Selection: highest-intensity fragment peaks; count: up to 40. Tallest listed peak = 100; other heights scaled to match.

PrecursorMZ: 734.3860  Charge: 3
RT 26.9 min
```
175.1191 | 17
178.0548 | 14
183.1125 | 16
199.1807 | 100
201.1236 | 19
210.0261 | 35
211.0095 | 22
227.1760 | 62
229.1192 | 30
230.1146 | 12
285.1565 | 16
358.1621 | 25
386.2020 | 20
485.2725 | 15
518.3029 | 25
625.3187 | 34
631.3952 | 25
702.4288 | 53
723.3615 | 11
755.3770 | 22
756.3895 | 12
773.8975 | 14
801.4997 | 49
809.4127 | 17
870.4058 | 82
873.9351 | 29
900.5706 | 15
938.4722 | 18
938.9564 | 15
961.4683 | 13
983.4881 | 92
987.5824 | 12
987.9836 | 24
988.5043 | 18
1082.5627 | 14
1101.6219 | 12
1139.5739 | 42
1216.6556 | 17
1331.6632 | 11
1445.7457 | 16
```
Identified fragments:
175.1191,y1
518.3029,y4
631.3952,y5
702.4288,y6
801.4997,y7
900.5706,y8
987.5824,y9
1101.6219,y10
1216.6556,y11
1445.7457,y13
723.3615,y13 2+
773.8975,y14 2+
809.4127,y15 2+
873.9351,y16 2+
938.4722,y17 2+
987.9836,y18 2+
227.1760,b2
199.1807,a2
201.1236,internal VE-CO
229.1192,internal VE
358.1621,internal VEE
Best hit: LIVEEATNDDNSVVALNTKR
Confidence: very high
Elemental formula: C92H157N27O35
Precursor error: +1.2 ppm
Explained intensity: 54%
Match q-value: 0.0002
Observed mass: 2200.136 Da

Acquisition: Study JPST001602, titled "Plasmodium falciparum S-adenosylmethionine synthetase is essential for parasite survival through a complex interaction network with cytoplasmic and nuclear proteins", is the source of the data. The sample: organism: Plasmodium falciparum; strain: NF54; extract: streptavidin pull-down of biotinylated proteins; method: nanoLC-MS/MS Orbitrap Exploris 480 DDA positive mode. The digest was prepared with trypsin. Fragmentation type: HCD.